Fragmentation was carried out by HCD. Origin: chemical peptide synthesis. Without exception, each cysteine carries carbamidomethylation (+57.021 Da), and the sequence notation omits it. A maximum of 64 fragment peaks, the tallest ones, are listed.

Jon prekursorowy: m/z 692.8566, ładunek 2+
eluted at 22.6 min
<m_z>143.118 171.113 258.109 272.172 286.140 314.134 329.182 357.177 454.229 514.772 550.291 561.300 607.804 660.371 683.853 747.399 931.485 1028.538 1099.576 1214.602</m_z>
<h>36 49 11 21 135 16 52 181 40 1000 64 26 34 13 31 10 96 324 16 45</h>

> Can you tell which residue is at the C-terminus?
Arginine [R].

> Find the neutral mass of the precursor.
Multiplying (m/z − 1.00728) by 2 gives a neutral mass of 1383.699 Da.

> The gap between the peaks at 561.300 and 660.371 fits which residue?
Here the gap is 99.071, a match for valine (V) with its residue mass of 99.068.

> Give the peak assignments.
ion	m/z
y10++	514.772
y10+	1028.538
b4+	357.177
b3+	286.140
y9+	931.485
y11++	550.291
a4+	329.182
b2+	171.113
y12+	1214.602
b5+	454.229
a2+	143.118
y12++	607.804
prec-H2O++	683.853
y5+	561.300
y2+	272.172
y11+	1099.576
y6+	660.371
y7+	747.399

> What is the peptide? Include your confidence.
AVDAPPSSVTSTPR
Confidence in the match: firm, 99%
Could also be: none

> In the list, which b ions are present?
b2, b3, b4 and b5.